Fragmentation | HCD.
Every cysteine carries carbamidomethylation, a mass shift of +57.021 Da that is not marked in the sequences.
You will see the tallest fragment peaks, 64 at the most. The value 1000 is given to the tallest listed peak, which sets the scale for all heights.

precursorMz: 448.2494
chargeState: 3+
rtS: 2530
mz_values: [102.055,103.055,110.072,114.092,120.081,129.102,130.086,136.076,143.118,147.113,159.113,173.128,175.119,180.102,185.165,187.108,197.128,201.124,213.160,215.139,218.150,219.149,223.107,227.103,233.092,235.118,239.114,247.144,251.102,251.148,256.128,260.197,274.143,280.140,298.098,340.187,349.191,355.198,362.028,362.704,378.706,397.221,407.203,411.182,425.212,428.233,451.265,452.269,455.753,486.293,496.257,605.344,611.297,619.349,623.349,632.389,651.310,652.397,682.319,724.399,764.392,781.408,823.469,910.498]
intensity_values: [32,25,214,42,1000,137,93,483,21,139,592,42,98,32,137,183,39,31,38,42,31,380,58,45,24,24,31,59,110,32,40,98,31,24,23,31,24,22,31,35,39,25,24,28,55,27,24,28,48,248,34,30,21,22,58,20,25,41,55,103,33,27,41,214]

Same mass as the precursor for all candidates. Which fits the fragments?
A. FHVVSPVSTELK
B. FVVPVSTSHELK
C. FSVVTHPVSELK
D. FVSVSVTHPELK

D

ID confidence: 0.99
Assigned peaks:
120.081,imm F
159.113,internal-VS-28
219.149,a2
486.293,y4
910.498,y8
110.072,imm H
187.108,internal-VS
147.113,y1
129.102,y1-18
724.399,y6
260.197,y2
130.086,y1-17
247.144,b2
623.349,y5
425.212,internal-SVTH
455.753,y8^2+
227.103,internal-PE
173.128,internal-VT-28
823.469,y7
362.704,y6^2+
102.055,imm E
201.124,internal-VT
340.187,internal-PEL
239.114,internal-TH
605.344,y5-18
235.118,internal-HP
619.349,b6